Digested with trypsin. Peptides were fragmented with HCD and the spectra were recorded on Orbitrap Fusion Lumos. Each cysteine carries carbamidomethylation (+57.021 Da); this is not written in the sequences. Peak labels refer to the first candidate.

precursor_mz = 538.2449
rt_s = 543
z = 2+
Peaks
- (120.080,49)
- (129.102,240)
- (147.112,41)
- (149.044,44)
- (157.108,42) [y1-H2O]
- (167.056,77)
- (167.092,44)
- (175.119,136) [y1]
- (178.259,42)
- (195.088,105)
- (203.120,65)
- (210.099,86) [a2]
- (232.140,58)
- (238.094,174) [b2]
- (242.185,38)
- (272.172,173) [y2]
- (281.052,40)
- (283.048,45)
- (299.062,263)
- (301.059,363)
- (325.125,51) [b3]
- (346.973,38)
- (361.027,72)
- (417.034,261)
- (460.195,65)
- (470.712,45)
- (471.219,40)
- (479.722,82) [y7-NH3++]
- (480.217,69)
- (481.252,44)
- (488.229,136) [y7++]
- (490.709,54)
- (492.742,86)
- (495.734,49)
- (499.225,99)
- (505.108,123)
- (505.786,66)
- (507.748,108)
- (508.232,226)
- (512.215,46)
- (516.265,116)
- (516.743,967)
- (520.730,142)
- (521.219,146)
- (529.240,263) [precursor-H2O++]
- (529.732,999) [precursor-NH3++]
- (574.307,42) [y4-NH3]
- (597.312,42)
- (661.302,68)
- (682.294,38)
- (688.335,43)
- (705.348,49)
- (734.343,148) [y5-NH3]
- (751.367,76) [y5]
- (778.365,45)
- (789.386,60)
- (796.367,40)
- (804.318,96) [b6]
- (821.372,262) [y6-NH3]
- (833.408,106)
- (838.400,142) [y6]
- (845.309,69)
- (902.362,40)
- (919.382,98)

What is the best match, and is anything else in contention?
#1 [+43.0058]-GHSCYRPR: 85%

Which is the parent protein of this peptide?
Small ribosomal subunit protein eS6 (Rps6, P62754), residues 80 to 87.